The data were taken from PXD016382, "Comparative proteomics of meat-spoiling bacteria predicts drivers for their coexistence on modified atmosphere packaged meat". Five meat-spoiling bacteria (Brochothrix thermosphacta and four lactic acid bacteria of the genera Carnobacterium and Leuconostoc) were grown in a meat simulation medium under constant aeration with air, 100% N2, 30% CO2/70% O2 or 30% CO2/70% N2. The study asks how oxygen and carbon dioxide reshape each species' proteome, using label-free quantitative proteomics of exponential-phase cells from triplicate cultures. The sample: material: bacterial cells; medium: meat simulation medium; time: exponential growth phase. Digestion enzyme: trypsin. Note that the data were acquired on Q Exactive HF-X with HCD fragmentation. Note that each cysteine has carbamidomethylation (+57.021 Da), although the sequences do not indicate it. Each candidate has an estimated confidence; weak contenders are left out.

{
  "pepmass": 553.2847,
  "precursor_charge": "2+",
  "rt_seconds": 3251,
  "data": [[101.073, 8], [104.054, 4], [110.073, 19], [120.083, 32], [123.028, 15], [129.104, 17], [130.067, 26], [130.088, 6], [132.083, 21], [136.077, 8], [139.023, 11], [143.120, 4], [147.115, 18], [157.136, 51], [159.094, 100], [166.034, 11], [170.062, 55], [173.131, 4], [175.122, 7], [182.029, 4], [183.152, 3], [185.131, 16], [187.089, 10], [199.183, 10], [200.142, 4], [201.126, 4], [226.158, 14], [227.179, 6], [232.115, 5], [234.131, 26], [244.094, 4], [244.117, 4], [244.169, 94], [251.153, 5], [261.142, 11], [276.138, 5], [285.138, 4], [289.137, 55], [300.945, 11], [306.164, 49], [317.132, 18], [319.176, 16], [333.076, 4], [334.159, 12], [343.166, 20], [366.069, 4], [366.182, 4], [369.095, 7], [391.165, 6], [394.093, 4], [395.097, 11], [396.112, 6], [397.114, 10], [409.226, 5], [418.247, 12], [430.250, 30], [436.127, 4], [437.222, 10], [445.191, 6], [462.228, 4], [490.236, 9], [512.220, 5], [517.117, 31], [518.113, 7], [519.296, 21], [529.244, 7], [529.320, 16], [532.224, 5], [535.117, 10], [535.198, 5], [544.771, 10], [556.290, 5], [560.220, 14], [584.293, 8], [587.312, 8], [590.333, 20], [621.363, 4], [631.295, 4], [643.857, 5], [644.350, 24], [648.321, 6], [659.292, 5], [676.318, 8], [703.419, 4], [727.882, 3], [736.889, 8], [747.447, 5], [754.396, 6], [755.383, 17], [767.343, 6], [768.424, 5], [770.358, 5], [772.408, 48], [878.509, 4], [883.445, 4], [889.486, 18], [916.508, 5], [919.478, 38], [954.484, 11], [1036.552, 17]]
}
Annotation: [(101.073, "imm. Q"), (120.083, "imm. F"), (129.104, "y(1)-H2O+"), (130.088, "y(1)-NH3+"), (147.115, "y(1)+"), (159.094, "imm. W"), (226.158, "y(2)-H2O+"), (244.169, "y(2)+"), (306.164, "a(2)+"), (334.159, "b(2)+"), (343.166, "int(QDV)"), (391.165, "int(FQD)"), (430.250, "y(3)+"), (445.191, "b(3)-NH3+"), (490.236, "int(FQDV)"), (529.244, "int(QDVW)"), (529.320, "y(4)+"), (544.771, "precursor-NH3++"), (560.220, "b(4)-NH3+"), (644.350, "y(5)+"), (648.321, "a(5)+"), (659.292, "b(5)-NH3+"), (676.318, "b(5)+"), (754.396, "y(6)-H2O+"), (755.383, "y(6)-NH3+"), (772.408, "y(6)+"), (919.478, "y(7)+")]
Proposed peptides:
  WFQDVWPK	99%
Mods: none
Formula: C56H72N12O12
Calculated mass: 1104.5393 Da
Backbone bonds with an ion: 7 of 7
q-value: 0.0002
Source protein: Maltodextrin-binding protein (RAK27_08035, A0AAW9JVF5)
Organism: Carnobacterium maltaromaticum
Observed mass: 1104.555 Da
Order taken from the database: none
Likely interfering peptide: ALADLHFGEIATVSGR (3+, m/z 552.97): y(1)+ 175.122, b(2)+ 185.131, y(3)+ 319.176, y(4)+ 418.247, y(5)+ 519.296, y(6)+ 590.333, y(7)+ 703.419, y(9)+ 889.486, b(9)+ 954.484, y(10)+ 1036.552